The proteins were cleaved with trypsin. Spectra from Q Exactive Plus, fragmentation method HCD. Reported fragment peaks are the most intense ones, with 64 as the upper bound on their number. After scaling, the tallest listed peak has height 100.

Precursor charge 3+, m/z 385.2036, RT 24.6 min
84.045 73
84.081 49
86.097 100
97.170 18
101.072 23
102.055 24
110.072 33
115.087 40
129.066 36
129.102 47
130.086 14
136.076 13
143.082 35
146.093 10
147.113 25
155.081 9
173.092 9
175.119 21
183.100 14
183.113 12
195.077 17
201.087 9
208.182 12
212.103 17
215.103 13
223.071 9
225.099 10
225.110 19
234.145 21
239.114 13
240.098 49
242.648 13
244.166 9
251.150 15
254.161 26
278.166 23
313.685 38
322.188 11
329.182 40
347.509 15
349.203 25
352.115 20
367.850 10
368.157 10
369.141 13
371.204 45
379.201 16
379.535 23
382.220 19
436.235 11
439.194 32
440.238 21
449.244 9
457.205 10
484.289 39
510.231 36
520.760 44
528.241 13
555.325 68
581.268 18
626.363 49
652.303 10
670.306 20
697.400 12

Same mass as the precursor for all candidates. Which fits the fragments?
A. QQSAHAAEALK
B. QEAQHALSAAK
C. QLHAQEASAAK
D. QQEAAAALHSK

D

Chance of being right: 0.99
Fragment matches: 86.10 [imm L/I], 84.05 [imm E-H2O], 555.33 [y(5)+], 240.10 [b(2)-NH3+], 84.08 [imm K-NH3], 626.36 [y(6)+], 129.10 [y(1)-H2O+], 371.20 [y(3)+], 115.09 [internal AA-CO], 484.29 [y(4)+], 313.69 [y(6)++], 510.23 [b(5)-H2O+], 143.08 [internal AA], 110.07 [imm H], 439.19 [b(4)-H2O+], 349.20 [y(7)++], 147.11 [y(1)+], 102.06 [imm E], 278.17 [y(5)++], 101.07 [a(1)+], 440.24 [y(9)-H2O++], 234.15 [y(2)+], 581.27 [b(6)-H2O+], 379.20 [precursor-H2O+++], 251.15 [internal LH], 130.09 [y(1)-NH3+], 528.24 [b(5)+], 239.11 [b(2)-H2O+], 242.65 [y(4)++], 369.14 [b(3)-NH3+], 697.40 [y(7)+], 322.19 [internal ALH], 652.30 [b(7)-H2O+], 225.10 [internal HS], 368.16 [b(3)-H2O+], 457.21 [b(4)+], 449.24 [y(9)++], 201.09 [internal EA], 173.09 [internal EA-CO]